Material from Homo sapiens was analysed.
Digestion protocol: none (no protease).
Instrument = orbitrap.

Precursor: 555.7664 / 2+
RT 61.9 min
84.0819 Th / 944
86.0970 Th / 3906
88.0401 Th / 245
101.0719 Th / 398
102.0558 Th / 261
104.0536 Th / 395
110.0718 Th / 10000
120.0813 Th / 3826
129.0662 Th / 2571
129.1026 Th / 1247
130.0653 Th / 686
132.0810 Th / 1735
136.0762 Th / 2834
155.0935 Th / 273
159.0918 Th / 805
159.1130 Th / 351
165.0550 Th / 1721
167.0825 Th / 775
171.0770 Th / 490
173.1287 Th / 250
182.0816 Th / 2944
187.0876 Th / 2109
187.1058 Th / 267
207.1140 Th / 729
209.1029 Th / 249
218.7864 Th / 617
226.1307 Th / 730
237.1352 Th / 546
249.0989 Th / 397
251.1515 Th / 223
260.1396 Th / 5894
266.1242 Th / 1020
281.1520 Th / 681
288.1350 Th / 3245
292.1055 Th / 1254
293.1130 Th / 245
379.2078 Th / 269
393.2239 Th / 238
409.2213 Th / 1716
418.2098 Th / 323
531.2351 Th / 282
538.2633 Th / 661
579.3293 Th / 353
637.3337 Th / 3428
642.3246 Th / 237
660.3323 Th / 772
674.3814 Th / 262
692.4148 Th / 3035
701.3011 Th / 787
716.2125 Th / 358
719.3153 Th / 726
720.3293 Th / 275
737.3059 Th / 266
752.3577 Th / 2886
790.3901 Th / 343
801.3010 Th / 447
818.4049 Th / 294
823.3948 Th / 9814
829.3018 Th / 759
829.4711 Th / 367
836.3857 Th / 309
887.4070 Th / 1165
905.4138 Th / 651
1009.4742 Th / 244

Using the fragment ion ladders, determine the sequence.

The neutral mass calculated from the precursor m/z 555.7664 and charge 2+ is 1109.518 Da.

The y ions, taken from the C-terminus, build up from water plus a proton (19.018):
y1 182.0816: +163.0638 = Y
y3 409.2213: +227.1397 = a gap (could be A + R, or L/I + N, or Q + V, in either order)
y4 538.2633: +129.0420 = E
y5 637.3337: +99.0704 = V
y6 752.3577: +115.0240 = D
y7 823.3948: +71.0371 = A
y8 1009.4742: +186.0794 = W
From the last y ion to the whole peptide (MH+): 101.05 = T

Result: TWADVE<gap 227.1397>Y, incomplete where a mass is shown.

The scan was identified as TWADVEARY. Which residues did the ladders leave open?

AR weighs 227.138, for the gap of 227.1397.
Peptide mass: 1109.514 Da (calculated).

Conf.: 99%
Assignments: 88.0401 -> imm(D), 102.0558 -> imm(E), 136.0762 -> imm(Y), 159.0918 -> imm(W), 182.0816 -> y1, 260.1396 -> a2, 288.1350 -> b2, 409.2213 -> y3, 538.2633 -> y4, 637.3337 -> y5, 752.3577 -> y6, 823.3948 -> y7, 1009.4742 -> y8